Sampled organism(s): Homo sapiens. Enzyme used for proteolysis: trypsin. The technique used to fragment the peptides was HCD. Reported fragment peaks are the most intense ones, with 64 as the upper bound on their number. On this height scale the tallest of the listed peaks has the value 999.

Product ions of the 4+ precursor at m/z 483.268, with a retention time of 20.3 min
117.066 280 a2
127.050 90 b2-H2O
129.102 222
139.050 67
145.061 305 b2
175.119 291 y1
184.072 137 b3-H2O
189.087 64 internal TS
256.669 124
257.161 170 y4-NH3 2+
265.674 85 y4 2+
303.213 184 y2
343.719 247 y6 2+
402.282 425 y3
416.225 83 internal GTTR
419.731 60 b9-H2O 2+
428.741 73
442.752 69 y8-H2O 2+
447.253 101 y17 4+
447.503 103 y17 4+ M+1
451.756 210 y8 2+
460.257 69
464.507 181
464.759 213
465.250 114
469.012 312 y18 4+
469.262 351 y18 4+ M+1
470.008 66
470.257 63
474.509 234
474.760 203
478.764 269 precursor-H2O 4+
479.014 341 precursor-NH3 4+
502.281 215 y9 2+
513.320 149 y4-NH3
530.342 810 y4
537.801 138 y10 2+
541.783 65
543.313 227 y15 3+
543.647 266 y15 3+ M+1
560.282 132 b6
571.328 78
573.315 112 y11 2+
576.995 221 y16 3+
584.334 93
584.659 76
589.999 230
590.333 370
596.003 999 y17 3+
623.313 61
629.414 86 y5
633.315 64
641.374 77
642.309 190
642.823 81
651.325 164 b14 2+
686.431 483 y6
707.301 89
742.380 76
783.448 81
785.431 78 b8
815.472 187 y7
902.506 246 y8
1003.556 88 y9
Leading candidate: GSGTTRPKAATSEGVQVKR
Conf.: confident, 99%
Mods: none; Formula: C79H140N28O28; Matched intensity: 73%; Backbone bonds with an ion: 16 of 18; From protein: Methyl-CpG-binding protein 2 (MECP2, P51608); Protein positions: 193-211